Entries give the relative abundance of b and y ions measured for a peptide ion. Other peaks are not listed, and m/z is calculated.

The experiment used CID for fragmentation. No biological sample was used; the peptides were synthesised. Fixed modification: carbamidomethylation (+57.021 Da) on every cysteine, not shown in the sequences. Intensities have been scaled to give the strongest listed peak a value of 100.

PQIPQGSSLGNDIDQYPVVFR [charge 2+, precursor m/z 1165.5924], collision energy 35
<pre>
* 339.203 / 3 b3
* 421.256 / 3 y3
* 436.255 / 1 b4
* 520.324 / 1 y4
* 564.314 / 1 b5
* 617.377 / 42 y5
* 621.336 / 1 b6
* 626.322 / 1 y10²⁺
* 683.344 / 1 y11²⁺
* 708.367 / 2 b7
* 711.854 / 1 y12²⁺
* 780.440 / 16 y6
* 795.400 / 3 b8
* 883.939 / 1 y16²⁺
* 908.484 / 37 b9
* 908.499 / 37 y7
* 947.968 / 4 y17²⁺
* 965.505 / 3 b10
* 996.495 / 100 y18²⁺
* 1023.526 / 18 y8
* 1053.037 / 32 y19²⁺
* 1079.548 / 6 b11
* 1117.066 / 2 y20²⁺
* 1136.610 / 25 y9
* 1194.575 / 9 b12
* 1251.637 / 8 y10
* 1307.659 / 5 b13
* 1365.680 / 6 y11
* 1422.686 / 47 b14
* 1422.701 / 47 y12
* 1535.785 / 9 y13
* 1550.745 / 5 b15
* 1622.817 / 13 y14
* 1709.849 / 6 y15
* 1713.808 / 16 b16
* 1766.871 / 11 y16
* 1810.861 / 1 b17
* 1894.929 / 1 y17
* 1909.929 / 4 b18
* 1991.982 / 37 y18
</pre>

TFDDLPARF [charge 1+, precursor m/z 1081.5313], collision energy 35
<pre>
* 322.187 / 1 y2
* 364.150 / 1 b3
* 393.224 / 1 y3
* 479.177 / 1 b4
* 490.277 / 9 y4
* 592.261 / 1 b5
* 603.361 / 100 y5
* 689.314 / 1 b6
* 718.388 / 40 y6
* 760.351 / 1 b7
* 833.415 / 3 y7
* 916.452 / 12 b8
* 980.484 / 1 y8
</pre>

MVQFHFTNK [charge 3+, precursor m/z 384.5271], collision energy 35
<pre>
* 131.081 / 1 y2²⁺
* 147.113 / 1 y1
* 181.605 / 1 y3²⁺
* 231.116 / 16 b2
* 255.140 / 1 y4²⁺
* 261.156 / 1 y2
* 322.155 / 3 b5²⁺
* 323.669 / 3 y5²⁺
* 359.175 / 3 b3
* 362.203 / 3 y3
* 395.689 / 1 b6²⁺
* 446.213 / 1 b7²⁺
* 461.233 / 100 y7²⁺
* 506.243 / 1 b4
* 509.272 / 7 y4
* 643.302 / 1 b5
* 646.331 / 3 y5
* 790.370 / 1 b6
* 793.399 / 4 y6
* 891.418 / 1 b7
* 921.458 / 1 y7
</pre>

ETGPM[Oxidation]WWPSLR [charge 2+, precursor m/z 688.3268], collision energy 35
<pre>
* 231.098 / 1 b2
* 288.119 / 1 b3
* 288.203 / 1 y2
* 375.235 / 4 y3
* 385.172 / 1 b4
* 472.288 / 100 y4
* 496.245 / 11 y7²⁺
* 532.207 / 1 b5
* 544.771 / 14 y8²⁺
* 573.282 / 23 y9²⁺
* 623.805 / 2 y10²⁺
* 658.367 / 38 y5
* 718.286 / 3 b6
* 844.446 / 16 y6
* 904.366 / 9 b7
* 991.482 / 2 y7
* 1001.419 / 1 b8
* 1088.451 / 2 b9
* 1088.535 / 2 y8
* 1145.556 / 1 y9
* 1201.535 / 1 b10
</pre>

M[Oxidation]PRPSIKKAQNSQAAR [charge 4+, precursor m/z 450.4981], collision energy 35
<pre>
* 159.100 / 1 y3²⁺
* 175.119 / 4 y1
* 201.102 / 1 b3²⁺
* 223.130 / 1 y4²⁺
* 245.095 / 1 b2
* 246.156 / 6 y2
* 249.628 / 1 b4²⁺
* 266.646 / 3 y5²⁺
* 293.144 / 1 b5²⁺
* 317.193 / 33 y3
* 323.667 / 1 y6²⁺
* 325.177 / 1 y9³⁺
* 342.536 / 1 b9³⁺
* 349.686 / 1 b6²⁺
* 385.222 / 1 b10³⁺
* 387.696 / 1 y7²⁺
* 401.197 / 2 b3
* 405.570 / 2 y11³⁺
* 413.734 / 1 b7²⁺
* 423.215 / 20 y8²⁺
* 423.236 / 20 b11³⁺
* 434.581 / 100 y12³⁺
* 445.252 / 8 y4
* 452.247 / 1 b12³⁺
* 466.932 / 2 y13³⁺
* 477.781 / 10 b8²⁺
* 487.262 / 3 y9²⁺
* 494.933 / 9 b13³⁺
* 498.249 / 1 b4
* 513.300 / 2 b9²⁺
* 518.612 / 2 b14³⁺
* 518.966 / 2 y14³⁺
* 532.284 / 10 y5
* 551.310 / 36 y10²⁺
* 551.317 / 36 y15³⁺
* 577.329 / 8 b10²⁺
* 585.281 / 3 b5
* 607.852 / 1 y11²⁺
* 634.351 / 11 b11²⁺
* 646.327 / 3 y6
* 651.368 / 1 y12²⁺
* 677.867 / 4 b12²⁺
* 698.365 / 4 b6
* 699.894 / 2 y13²⁺
* 741.896 / 1 b13²⁺
* 774.385 / 1 y7
* 777.414 / 1 b14²⁺
* 826.460 / 1 b7
* 826.471 / 1 y15²⁺
* 845.422 / 1 y8
* 954.555 / 1 b8
* 973.517 / 1 y9
* 1025.592 / 1 b9
* 1153.651 / 1 b10
</pre>

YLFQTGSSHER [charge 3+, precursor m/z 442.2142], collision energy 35
<pre>
* 175.119 / 1 y1
* 221.114 / 1 y3²⁺
* 264.630 / 1 y4²⁺
* 277.155 / 10 b2
* 304.162 / 1 y2
* 308.146 / 1 y5²⁺
* 336.657 / 1 y6²⁺
* 387.180 / 3 y7²⁺
* 424.223 / 1 b3
* 451.210 / 1 y8²⁺
* 524.744 / 100 y9²⁺
* 528.253 / 1 y4
* 552.282 / 1 b4
* 575.762 / 1 b10²⁺
* 581.286 / 8 y10²⁺
* 615.284 / 1 y5
* 653.329 / 1 b5
* 672.306 / 1 y6
* 710.351 / 1 b6
* 773.354 / 3 y7
* 797.383 / 1 b7
* 884.415 / 1 b8
* 901.412 / 1 y8
* 1048.481 / 1 y9
</pre>

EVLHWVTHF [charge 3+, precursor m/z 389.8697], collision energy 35
<pre>
* 152.076 / 1 y2²⁺
* 166.086 / 23 y1
* 229.118 / 4 b2
* 240.134 / 1 b4²⁺
* 252.134 / 1 y4²⁺
* 303.145 / 1 y2
* 333.174 / 3 b5²⁺
* 342.202 / 2 b3
* 345.174 / 7 y5²⁺
* 382.708 / 1 b6²⁺
* 404.193 / 46 y3
* 413.703 / 100 y6²⁺
* 433.232 / 1 b7²⁺
* 470.245 / 38 y7²⁺
* 479.261 / 1 b4
* 501.761 / 10 b8²⁺
* 503.261 / 5 y4
* 665.341 / 3 b5
* 689.341 / 1 y5
</pre>

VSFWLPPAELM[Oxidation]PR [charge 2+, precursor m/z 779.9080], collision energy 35
<pre>
* 272.172 / 1 y2
* 334.176 / 1 b3
* 415.215 / 1 y7²⁺
* 419.207 / 1 y3
* 463.742 / 8 y8²⁺
* 520.255 / 4 b4
* 520.284 / 4 y9²⁺
* 532.291 / 1 y4
* 613.324 / 1 y10²⁺
* 633.340 / 30 b5
* 661.334 / 1 y5
* 686.858 / 2 y11²⁺
* 730.374 / 2 y12²⁺
* 730.392 / 2 b6
* 732.371 / 1 y6
* 827.445 / 1 b7
* 829.424 / 3 y7
* 898.482 / 1 b8
* 926.476 / 100 y8
* 1027.525 / 1 b9
* 1039.560 / 7 y9
* 1140.609 / 1 b10
* 1225.640 / 1 y10
* 1287.644 / 2 b11
* 1372.708 / 1 y11
* 1384.697 / 1 b12
</pre>

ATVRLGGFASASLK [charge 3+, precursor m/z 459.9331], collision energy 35
<pre>
* 130.602 / 1 y2²⁺
* 147.113 / 1 y1
* 173.092 / 13 b2
* 174.118 / 1 y3²⁺
* 214.634 / 1 b4²⁺
* 253.153 / 3 y5²⁺
* 260.197 / 1 y2
* 271.176 / 1 b5²⁺
* 272.160 / 1 b3
* 288.671 / 11 y6²⁺
* 299.687 / 2 b6²⁺
* 328.198 / 2 b7²⁺
* 347.229 / 5 y3
* 362.205 / 9 y7²⁺
* 390.716 / 3 y8²⁺
* 401.732 / 21 b8²⁺
* 418.266 / 10 y4
* 419.227 / 3 y9²⁺
* 428.262 / 19 b4
* 437.251 / 24 b9²⁺
* 475.769 / 1 y10²⁺
* 480.767 / 5 b10²⁺
* 505.298 / 43 y5
* 516.285 / 1 b11²⁺
* 541.346 / 2 b5
* 553.819 / 19 y11²⁺
* 559.801 / 2 b12²⁺
* 576.335 / 38 y6
* 598.367 / 6 b6
* 603.354 / 100 y12²⁺
* 616.343 / 3 b13²⁺
* 653.878 / 12 y13²⁺
* 655.389 / 9 b7
* 723.404 / 2 y7
* 780.425 / 3 y8
* 802.457 / 10 b8
* 837.446 / 1 y9
* 873.494 / 2 b9
* 950.531 / 1 y10
* 960.526 / 1 b10
* 1118.595 / 1 b12
</pre>

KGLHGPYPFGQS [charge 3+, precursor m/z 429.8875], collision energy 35
<pre>
* 150.108 / 1 b3²⁺
* 186.124 / 2 b2
* 218.637 / 1 b4²⁺
* 234.108 / 1 y2
* 247.148 / 1 b5²⁺
* 291.130 / 1 y3
* 295.674 / 1 b6²⁺
* 299.208 / 1 b3
* 377.206 / 18 b7²⁺
* 425.732 / 1 b8²⁺
* 436.267 / 3 b4
* 438.198 / 1 y4
* 493.288 / 1 b5
* 495.227 / 1 y9²⁺
* 499.266 / 39 b9²⁺
* 527.777 / 23 b10²⁺
* 535.251 / 2 y5
* 580.280 / 2 y11²⁺
* 590.341 / 1 b6
* 591.806 / 100 b11²⁺
* 698.314 / 1 y6
* 753.404 / 1 b7
* 850.457 / 1 b8
* 852.389 / 1 y8
* 997.525 / 1 b9
* 1054.547 / 1 b10
</pre>

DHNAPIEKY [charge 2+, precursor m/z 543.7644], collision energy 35
<pre>
* 182.081 / 18 y1
* 219.590 / 1 b4²⁺
* 253.093 / 13 b2
* 268.117 / 1 b5²⁺
* 276.655 / 3 y4²⁺
* 310.176 / 35 y2
* 324.659 / 1 b6²⁺
* 325.181 / 1 y5²⁺
* 360.700 / 2 y6²⁺
* 367.136 / 17 b3
* 389.180 / 4 b7²⁺
* 417.721 / 5 y7²⁺
* 438.173 / 39 b4
* 439.219 / 38 y3
* 486.251 / 48 y8²⁺
* 535.226 / 100 b5
* 552.303 / 4 y4
* 648.310 / 36 b6
* 649.356 / 91 y5
* 720.393 / 48 y6
* 777.353 / 79 b7
* 834.436 / 89 y7
* 905.448 / 22 b8
* 971.495 / 1 y8
</pre>

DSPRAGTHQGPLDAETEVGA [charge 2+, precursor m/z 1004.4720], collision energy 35
<pre>
* 300.119 / 1 b3
* 375.187 / 1 y4
* 456.220 / 2 b4
* 476.235 / 2 y5
* 504.236 / 1 b10²⁺
* 527.257 / 1 b5
* 552.763 / 1 b11²⁺
* 584.279 / 1 b6
* 605.278 / 1 y6
* 609.305 / 5 b12²⁺
* 662.312 / 1 y13²⁺
* 666.818 / 15 b13²⁺
* 676.315 / 5 y7
* 685.326 / 4 b7
* 702.337 / 6 b14²⁺
* 741.347 / 1 y15²⁺
* 766.858 / 12 b15²⁺
* 791.342 / 1 y8
* 817.382 / 10 b16²⁺
* 822.385 / 17 b8
* 854.916 / 2 y17²⁺
* 881.903 / 48 b17²⁺
* 903.442 / 21 y18²⁺
* 931.437 / 100 b18²⁺
* 946.958 / 75 y19²⁺
* 950.444 / 27 b9
* 959.948 / 30 b19²⁺
* 1007.465 / 3 b10
* 1058.500 / 7 y11
* 1104.518 / 1 b11
* 1186.559 / 5 y12
* 1217.602 / 12 b12
* 1323.618 / 4 y13
* 1332.629 / 31 b13
* 1403.666 / 4 b14
* 1424.665 / 1 y14
* 1481.687 / 2 y15
* 1532.709 / 5 b15
* 1552.724 / 2 y16
* 1633.756 / 1 b16
* 1708.825 / 1 y17
* 1762.799 / 1 b17
* 1805.878 / 1 y18
</pre>

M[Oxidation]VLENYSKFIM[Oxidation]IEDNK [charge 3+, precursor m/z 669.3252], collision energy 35
<pre>
* 247.111 / 5 b2
* 253.116 / 1 y4²⁺
* 261.156 / 7 y2
* 309.658 / 1 y5²⁺
* 360.195 / 9 b3
* 376.183 / 2 y3
* 383.176 / 2 y6²⁺
* 439.718 / 2 y7²⁺
* 489.238 / 3 b4
* 491.239 / 1 b8²⁺
* 505.225 / 5 y4
* 513.252 / 2 y8²⁺
* 564.773 / 5 b9²⁺
* 577.300 / 4 y9²⁺
* 618.309 / 9 y5
* 620.816 / 11 y10²⁺
* 621.315 / 11 b10²⁺
* 694.833 / 4 b11²⁺
* 702.347 / 9 y11²⁺
* 751.375 / 5 b12²⁺
* 759.369 / 20 y12²⁺
* 765.345 / 15 y6
* 766.344 / 8 b6
* 815.896 / 5 b13²⁺
* 823.890 / 46 y13²⁺
* 853.376 / 2 b7
* 873.410 / 10 b14²⁺
* 878.429 / 4 y7
* 880.432 / 100 y14²⁺
* 929.966 / 8 y15²⁺
* 930.431 / 8 b15²⁺
* 981.471 / 2 b8
* 1025.497 / 3 y8
* 1128.539 / 3 b9
* 1153.592 / 1 y9
* 1240.624 / 1 y10
* 1241.623 / 2 b10
* 1388.659 / 1 b11
* 1403.688 / 1 y11
* 1501.743 / 1 b12
</pre>

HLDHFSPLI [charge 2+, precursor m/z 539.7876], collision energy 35
<pre>
* 245.186 / 3 y2
* 251.150 / 2 b2
* 252.122 / 1 b4²⁺
* 325.656 / 1 b5²⁺
* 342.239 / 27 y3
* 357.203 / 1 y6²⁺
* 366.177 / 1 b3
* 369.172 / 3 b6²⁺
* 417.698 / 31 b7²⁺
* 429.271 / 8 y4
* 471.258 / 1 y8²⁺
* 474.240 / 100 b8²⁺
* 503.236 / 4 b4
* 576.339 / 1 y5
* 650.305 / 10 b5
* 713.398 / 1 y6
* 737.337 / 41 b6
* 828.425 / 2 y7
* 834.389 / 1 b7
* 941.509 / 1 y8
* 947.473 / 5 b8
</pre>